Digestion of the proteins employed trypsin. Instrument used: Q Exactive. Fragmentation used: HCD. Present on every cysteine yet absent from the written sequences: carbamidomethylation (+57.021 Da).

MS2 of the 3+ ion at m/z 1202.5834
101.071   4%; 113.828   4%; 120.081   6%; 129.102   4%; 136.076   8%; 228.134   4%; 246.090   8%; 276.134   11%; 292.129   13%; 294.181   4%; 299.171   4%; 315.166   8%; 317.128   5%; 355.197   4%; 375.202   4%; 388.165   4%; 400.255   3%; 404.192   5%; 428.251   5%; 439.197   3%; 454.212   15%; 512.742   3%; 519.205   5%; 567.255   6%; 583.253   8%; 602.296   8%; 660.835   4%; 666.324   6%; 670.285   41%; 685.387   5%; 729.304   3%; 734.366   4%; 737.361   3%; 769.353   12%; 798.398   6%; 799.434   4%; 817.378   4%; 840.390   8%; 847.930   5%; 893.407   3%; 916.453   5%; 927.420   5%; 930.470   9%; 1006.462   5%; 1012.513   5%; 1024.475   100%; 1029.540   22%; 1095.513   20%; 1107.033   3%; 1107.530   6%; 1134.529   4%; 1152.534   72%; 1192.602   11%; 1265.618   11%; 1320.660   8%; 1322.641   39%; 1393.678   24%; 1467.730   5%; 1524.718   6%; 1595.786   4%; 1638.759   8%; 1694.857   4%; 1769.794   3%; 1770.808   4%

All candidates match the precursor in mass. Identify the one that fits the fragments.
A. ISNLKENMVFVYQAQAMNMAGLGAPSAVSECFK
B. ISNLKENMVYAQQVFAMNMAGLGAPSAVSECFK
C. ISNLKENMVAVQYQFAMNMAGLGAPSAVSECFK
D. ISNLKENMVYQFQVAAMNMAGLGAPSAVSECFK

D. b and y ions matched: 25 for A, 26 for B, 25 for C and 34 for D.

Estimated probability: 99%
Fragment assignments:
immonium Q	101.071
immonium F	120.081
y1-H2O	129.102
immonium Y	136.076
internal-NL	228.134
internal-NM	246.090
internal-QF	276.134
y4++	292.129
y2	294.181
internal-QVA	299.171
b3	315.166
internal-AMN	317.128
internal-PSAV	355.197
internal-FQV	375.202
internal-AAMN	388.165
a4	400.255
internal-QFQ	404.192
b4	428.251
internal-YQF	439.197
y3	454.212
y9++	512.742
internal-YQFQ	567.255
y4	583.253
b11++	660.835
y5	670.285
b6	685.387
b12++	734.366
y6	769.353
b13++	798.398
b7	799.434
y7	840.390
b14++	847.930
y8	927.420
b8	930.470
y9-H2O	1006.462
b9-NH3	1012.513
y9	1024.475
b9	1029.540
y10	1095.513
b19++	1107.033
b19++ M+1	1107.530
y11-H2O	1134.529
y11	1152.534
b10	1192.602
y12	1265.618
b11	1320.660
y13	1322.641
y14	1393.678
b12	1467.730
y15	1524.718
b13	1595.786
y16	1638.759
b14	1694.857
y17	1769.794
y17 M+1	1770.808